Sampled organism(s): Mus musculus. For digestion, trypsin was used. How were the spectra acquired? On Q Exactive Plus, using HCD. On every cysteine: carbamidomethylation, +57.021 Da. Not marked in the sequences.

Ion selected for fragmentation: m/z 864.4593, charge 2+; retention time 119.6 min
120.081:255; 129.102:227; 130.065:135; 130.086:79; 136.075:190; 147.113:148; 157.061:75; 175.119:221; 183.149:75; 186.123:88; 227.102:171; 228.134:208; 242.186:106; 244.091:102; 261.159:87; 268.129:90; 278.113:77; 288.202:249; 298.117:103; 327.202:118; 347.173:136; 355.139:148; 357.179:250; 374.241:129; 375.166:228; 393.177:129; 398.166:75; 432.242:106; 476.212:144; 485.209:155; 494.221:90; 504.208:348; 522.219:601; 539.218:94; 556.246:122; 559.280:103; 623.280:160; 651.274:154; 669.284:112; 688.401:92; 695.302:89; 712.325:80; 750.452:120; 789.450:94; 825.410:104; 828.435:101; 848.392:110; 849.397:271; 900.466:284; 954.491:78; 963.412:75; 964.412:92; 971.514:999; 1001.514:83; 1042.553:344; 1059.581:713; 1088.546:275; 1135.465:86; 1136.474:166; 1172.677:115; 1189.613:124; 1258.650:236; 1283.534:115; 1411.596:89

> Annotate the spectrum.
147.113 is y1 +K, 432.242 is y4 +GLD, 900.466 is y8, 1001.514 is y9 +T, 1088.546 is y10 +S, 1258.650 is y12 +GI, 228.134 is b2 +LN, 357.179 is b3 +E, 129.102 is y1-H2O, 130.086 is y1-NH3

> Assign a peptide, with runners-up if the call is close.
#1 LNELGISTPEELGLDK - high

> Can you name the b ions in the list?
b2 and b3.

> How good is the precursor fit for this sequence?
Against the calculated m/z of 864.4567, the error is +3.0 ppm.